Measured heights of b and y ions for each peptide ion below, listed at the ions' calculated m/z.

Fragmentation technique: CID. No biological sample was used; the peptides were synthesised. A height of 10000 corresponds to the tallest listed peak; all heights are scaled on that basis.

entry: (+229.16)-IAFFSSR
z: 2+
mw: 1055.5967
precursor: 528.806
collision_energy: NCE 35
mz: [175.119, 262.151, 343.254, 349.183, 414.291, 496.251, 561.360, 643.320, 708.428, 714.357, 795.460, 882.492]
intensity: [1801, 400, 3799, 500, 2900, 1700, 3899, 2700, 5200, 10000, 3999, 2900]
assignment: ["y1", "y2", "b1", "y3", "b2", "y4", "b3", "y5", "b4", "y6", "b5", "b6"]

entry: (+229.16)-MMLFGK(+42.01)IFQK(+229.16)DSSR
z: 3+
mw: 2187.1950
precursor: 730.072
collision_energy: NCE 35
mz: [262.151, 349.183, 361.211, 411.238, 464.210, 475.267, 490.269, 492.251, 548.801, 605.335, 690.396, 718.907, 752.404, 792.441, 809.425, 821.468, 848.983, 863.003, 914.503, 920.517, 949.526, 964.033, 979.531, 1007.549, 1092.615, 1096.595, 1209.679, 1239.683, 1367.742, 1436.806]
intensity: [100, 3501, 900, 200, 600, 200, 400, 1200, 500, 1899, 200, 1000, 900, 2100, 400, 500, 1500, 1200, 3101, 10000, 500, 200, 2100, 2400, 700, 900, 300, 200, 100, 200]
assignment: ["y2", "y3", "b1", "y5^2+", "y4", "y6^2+", "b6^2+", "b2", "y7^2+", "b3", "y9^2+", "y10^2+", "b4", "y11^2+", "b5", "y5", "y12^2+", "b10^2+", "y13^2+", "b11^2+", "y6", "b12^2+", "b6", "b13^2+", "b7", "y7", "y8", "b8", "b9", "y10"]

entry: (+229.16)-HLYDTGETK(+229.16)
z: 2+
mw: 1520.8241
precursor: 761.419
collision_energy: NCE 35
mz: [367.229, 376.276, 477.323, 480.313, 523.261, 573.785, 578.308, 606.366, 643.377, 663.387, 764.435, 859.451, 879.462, 916.473, 1042.525, 1045.515, 1146.563, 1155.609]
intensity: [7549, 4529, 6226, 6982, 378, 755, 1132, 1510, 5283, 2642, 1321, 944, 5093, 755, 10000, 3208, 944, 7925]
assignment: ["b1", "y1", "y2", "b2", "b7^2+", "b8^2+", "y8^2+", "y3", "b3", "y4", "y5", "b5", "y6", "b6", "y7", "b7", "b8", "y8"]

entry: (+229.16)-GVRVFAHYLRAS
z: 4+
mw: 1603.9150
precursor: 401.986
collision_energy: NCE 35
mz: [249.470, 271.684, 287.192, 305.171, 333.188, 373.701, 386.260, 387.224, 394.753, 430.271, 440.251, 446.272, 476.952, 482.754, 498.801, 532.288, 580.332, 609.336, 610.338, 859.535]
intensity: [400, 200, 100, 1899, 3999, 800, 500, 1600, 400, 5200, 200, 3301, 400, 100, 10000, 200, 300, 3301, 1100, 100]
assignment: ["y6^3+", "b3^2+", "b1", "y5^2+", "y3", "y6^2+", "b2", "b8^3+", "b5^2+", "b6^2+", "y11^3+", "y4", "b10^3+", "y8^2+", "b7^2+", "y9^2+", "b8^2+", "y5", "y10^2+", "b6"]